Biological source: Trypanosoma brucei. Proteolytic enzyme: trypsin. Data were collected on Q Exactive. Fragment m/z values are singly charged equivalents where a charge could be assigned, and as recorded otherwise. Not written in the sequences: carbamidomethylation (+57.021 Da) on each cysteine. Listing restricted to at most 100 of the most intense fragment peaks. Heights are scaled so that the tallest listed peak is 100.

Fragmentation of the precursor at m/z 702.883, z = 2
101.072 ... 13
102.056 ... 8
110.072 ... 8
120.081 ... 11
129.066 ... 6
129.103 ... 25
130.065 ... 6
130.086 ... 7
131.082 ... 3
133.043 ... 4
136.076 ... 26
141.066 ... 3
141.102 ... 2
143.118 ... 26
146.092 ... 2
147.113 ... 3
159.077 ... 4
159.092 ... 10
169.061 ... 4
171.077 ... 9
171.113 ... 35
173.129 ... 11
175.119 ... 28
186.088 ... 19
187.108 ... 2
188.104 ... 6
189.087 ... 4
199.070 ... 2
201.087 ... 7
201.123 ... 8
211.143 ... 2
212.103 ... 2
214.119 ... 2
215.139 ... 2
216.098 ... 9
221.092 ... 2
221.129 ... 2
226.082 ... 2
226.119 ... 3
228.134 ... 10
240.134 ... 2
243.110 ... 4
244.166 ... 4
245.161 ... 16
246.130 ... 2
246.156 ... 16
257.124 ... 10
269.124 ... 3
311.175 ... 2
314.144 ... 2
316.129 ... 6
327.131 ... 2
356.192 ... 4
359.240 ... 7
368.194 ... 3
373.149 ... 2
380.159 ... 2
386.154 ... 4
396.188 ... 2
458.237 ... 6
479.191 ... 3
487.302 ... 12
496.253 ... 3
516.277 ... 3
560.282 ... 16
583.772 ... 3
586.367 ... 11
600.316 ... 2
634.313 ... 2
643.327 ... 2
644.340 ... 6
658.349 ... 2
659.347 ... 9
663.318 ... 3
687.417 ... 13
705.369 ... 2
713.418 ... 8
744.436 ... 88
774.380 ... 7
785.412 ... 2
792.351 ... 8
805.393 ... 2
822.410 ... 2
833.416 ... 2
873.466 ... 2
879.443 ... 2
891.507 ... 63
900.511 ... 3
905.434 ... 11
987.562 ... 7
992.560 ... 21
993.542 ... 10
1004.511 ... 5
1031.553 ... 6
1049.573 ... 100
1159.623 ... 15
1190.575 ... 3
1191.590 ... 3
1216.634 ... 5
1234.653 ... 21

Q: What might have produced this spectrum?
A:
1. VAGQGTFGTVQLAR	almost certain, 99%

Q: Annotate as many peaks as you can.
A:
m/z 1049.573: y10
m/z 744.436: y7
m/z 891.507: y8
m/z 171.113: b2
m/z 175.119: y1
m/z 143.118: a2
m/z 992.560: y9
m/z 1234.653: y12
m/z 186.088: GQ internal
m/z 246.156: y2
m/z 101.072: imm Q
m/z 687.417: y6
m/z 487.302: y4
m/z 586.367: y5
m/z 173.129: TV-CO internal
m/z 120.081: imm F
m/z 228.134: b3
m/z 257.124: AGQ internal
m/z 201.123: TV internal
m/z 359.240: y3
m/z 129.066: AG internal
m/z 644.340: y13-H2O^2
m/z 1216.634: y12-H2O
m/z 243.110: GQG internal
m/z 159.077: GT internal
m/z 356.192: b4
m/z 141.066: GT-H2O internal
m/z 496.253: b6-H2O
m/z 131.082: GT-CO internal
m/z 396.188: b5-NH3
m/z 314.144: AGQG internal

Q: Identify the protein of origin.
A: Glycogen synthase kinase 3 (GSK3, Q388M1), residues 25 to 38.

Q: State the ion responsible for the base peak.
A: m/z 1049.573 is y10: the last 10 residues (GTFGTVQLAR), charge 1+.

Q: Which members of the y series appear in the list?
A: y1, y2, y3, y4, y5, y6, y7, y8, y9, y10 and y12.